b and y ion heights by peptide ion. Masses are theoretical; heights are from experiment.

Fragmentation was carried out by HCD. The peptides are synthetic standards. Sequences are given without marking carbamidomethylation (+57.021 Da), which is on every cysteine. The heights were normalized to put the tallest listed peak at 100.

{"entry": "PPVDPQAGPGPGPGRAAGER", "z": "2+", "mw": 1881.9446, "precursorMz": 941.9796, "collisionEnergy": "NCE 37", "masses": [175.119, 195.113, 294.181, 361.183, 409.208, 503.257, 561.294, 625.323, 689.353, 737.879, 893.453, 1024.528, 1178.603, 1474.751, 1579.798], "heights": [6, 1, 1, 1, 14, 2, 2, 2, 1, 100, 2, 1, 1, 4, 1], "annotation": ["y1", "b2", "b3", "y3", "b4", "y5", "y12^2+", "y14^2+", "y15^2+", "y16^2+", "y19^2+", "y11", "y13", "y16", "b18"]}

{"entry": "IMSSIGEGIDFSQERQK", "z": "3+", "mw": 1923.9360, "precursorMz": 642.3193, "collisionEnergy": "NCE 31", "masses": [147.113, 245.132, 332.164, 431.272, 461.741, 519.254, 560.315, 604.307, 668.828, 697.339, 753.881, 775.406, 797.397, 840.913, 906.433, 922.474, 1037.501, 1150.585, 1207.607, 1393.671], "heights": [13, 22, 3, 6, 4, 3, 2, 19, 8, 57, 19, 17, 28, 100, 29, 27, 30, 7, 14, 9], "annotation": ["y1", "b2", "b3", "y3", "y7^2+", "y8^2+", "y4", "y10^2+", "y11^2+", "y12^2+", "y13^2+", "y6", "y14^2+", "y15^2+", "y16^2+", "y7", "y8", "y9", "y10", "y12"]}

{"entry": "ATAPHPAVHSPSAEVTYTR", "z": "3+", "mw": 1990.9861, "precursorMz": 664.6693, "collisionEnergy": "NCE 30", "masses": [173.092, 175.119, 341.182, 439.230, 441.733, 478.241, 485.249, 512.259, 533.775, 540.278, 555.775, 577.291, 612.810, 624.304, 639.346, 646.331, 677.331, 709.357, 745.399, 757.884, 768.389, 826.413, 839.426, 874.939, 882.458, 910.458, 926.458, 969.490, 1023.511, 1110.543, 1247.601, 1514.760], "heights": [17, 18, 4, 5, 34, 17, 45, 80, 5, 34, 20, 5, 4, 5, 29, 6, 16, 5, 22, 95, 28, 18, 25, 34, 23, 21, 34, 29, 100, 36, 11, 6], "annotation": ["b2", "y1", "b4", "y3", "b9^2+", "b5", "b10^2+", "y9^2+", "b11^2+", "y4", "y10^2+", "b12^2+", "b13^2+", "y11^2+", "y5", "b7", "b14^2+", "y13^2+", "b8", "y14^2+", "y6", "y15^2+", "y7", "y16^2+", "b9", "y17^2+", "y8", "b10", "y9", "y10", "y11", "y14"]}

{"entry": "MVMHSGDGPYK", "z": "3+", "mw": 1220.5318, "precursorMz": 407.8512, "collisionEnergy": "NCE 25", "masses": [147.113, 231.116, 310.176, 408.162, 430.698, 464.250, 496.219, 545.753, 579.277, 636.299, 723.331, 815.317, 860.390], "heights": [19, 8, 3, 100, 62, 21, 67, 77, 8, 11, 42, 3, 20], "annotation": ["y1", "b2", "y2", "b8^2+", "y8^2+", "y4", "y9^2+", "y10^2+", "y5", "y6", "y7", "b8", "y8"]}

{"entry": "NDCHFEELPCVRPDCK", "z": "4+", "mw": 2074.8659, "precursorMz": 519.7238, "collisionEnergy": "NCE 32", "masses": [147.113, 230.077, 307.143, 344.497, 387.700, 425.206, 467.715, 468.220, 516.242, 517.243, 527.167, 562.929, 572.784, 616.273, 637.305, 654.615, 675.324, 701.826, 774.393, 803.278, 843.890, 932.320, 934.423, 1031.476], "heights": [10, 2, 30, 18, 2, 1, 7, 1, 100, 13, 1, 6, 8, 7, 5, 6, 3, 5, 5, 1, 1, 4, 5, 9], "annotation": ["y1", "b2", "y2", "y8^3+", "y6^2+", "y10^3+", "y7^2+", "y11^3+", "y8^2+", "y12^3+", "b4", "y13^3+", "y9^2+", "y14^3+", "y10^2+", "y15^3+", "y5", "y11^2+", "y6", "b6", "y13^2+", "b7", "y7", "y8"]}

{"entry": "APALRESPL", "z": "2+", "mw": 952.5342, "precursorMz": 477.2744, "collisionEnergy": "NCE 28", "masses": [132.102, 169.097, 229.155, 240.134, 316.187, 319.685, 353.218, 363.201, 393.229, 411.727, 441.756, 445.229, 509.319, 601.330, 638.362, 714.414, 725.394, 785.452, 882.504], "heights": [1, 15, 29, 4, 2, 1, 1, 5, 1, 5, 100, 1, 2, 7, 3, 19, 26, 56, 12], "annotation": ["y1", "b2", "y2", "b3", "y3", "b6^2+", "b4", "b7^2+", "y7^2+", "b8^2+", "y8^2+", "y4", "b5", "y5", "b6", "y6", "b7", "y7", "y8"]}

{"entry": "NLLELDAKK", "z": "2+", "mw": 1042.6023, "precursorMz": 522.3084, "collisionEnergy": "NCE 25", "masses": [147.113, 228.134, 275.208, 341.218, 346.245, 408.745, 461.272, 465.287, 574.356, 583.345, 698.372, 703.398, 769.409, 816.483, 897.504, 929.567], "heights": [5, 47, 2, 19, 6, 8, 6, 14, 15, 1, 2, 48, 1, 100, 1, 2], "annotation": ["y1", "b2", "y2", "b3", "y3", "y7^2+", "y4", "y8^2+", "y5", "b5", "b6", "y6", "b7", "y7", "b8", "y8"]}